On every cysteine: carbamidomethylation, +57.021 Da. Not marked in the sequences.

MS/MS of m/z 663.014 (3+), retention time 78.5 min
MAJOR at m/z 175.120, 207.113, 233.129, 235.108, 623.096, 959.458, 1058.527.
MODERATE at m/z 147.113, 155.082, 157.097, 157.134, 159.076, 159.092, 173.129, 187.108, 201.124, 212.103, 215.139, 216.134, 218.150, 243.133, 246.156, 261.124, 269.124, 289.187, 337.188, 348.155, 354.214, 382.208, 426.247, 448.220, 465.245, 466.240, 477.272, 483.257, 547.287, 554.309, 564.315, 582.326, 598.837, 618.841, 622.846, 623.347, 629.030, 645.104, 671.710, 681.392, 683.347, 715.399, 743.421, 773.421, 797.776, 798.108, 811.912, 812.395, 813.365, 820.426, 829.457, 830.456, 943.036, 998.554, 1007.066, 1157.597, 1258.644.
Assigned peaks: 235.108 b2; 207.113 a2; 959.458 y8; 1058.527 y9; 269.124 int(PNG); 1258.644 y11; 812.395 y7; 820.426 y15^2; 382.208 int(LPNG); 212.103 int(PN); 1157.597 y10; 683.347 y6; 426.247 y4; 547.287 y15^3; 215.139 int(LT); 582.326 int(PNGLTV); 147.113 y1; 554.309 y5; 201.124 y2-NH3; 289.187 y3; 483.257 int(PNGLT); 811.912 y15-NH3^2; 218.150 y2
Best candidate: YALPNGLTVVFEEQHAAK
Assignment confidence: 99%
Modified residues: none
Formula: C91H139N23O27
Intensity explained: 53%
Bond coverage: 13 of 17
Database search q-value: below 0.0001
Protein: Peptidase, M16 (Pitrilysin) family (MXAN_1141, Q1DD72)
Organism: Myxococcus xanthus
Neutral mass: 1986.020 Da

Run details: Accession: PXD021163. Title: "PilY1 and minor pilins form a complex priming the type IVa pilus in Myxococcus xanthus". In terms of species, the sample is from Myxococcus xanthus DK 1622. Conditions of this sample: strain: DK1622 derivative. Digestion: trypsin. These spectra were measured on Q Exactive.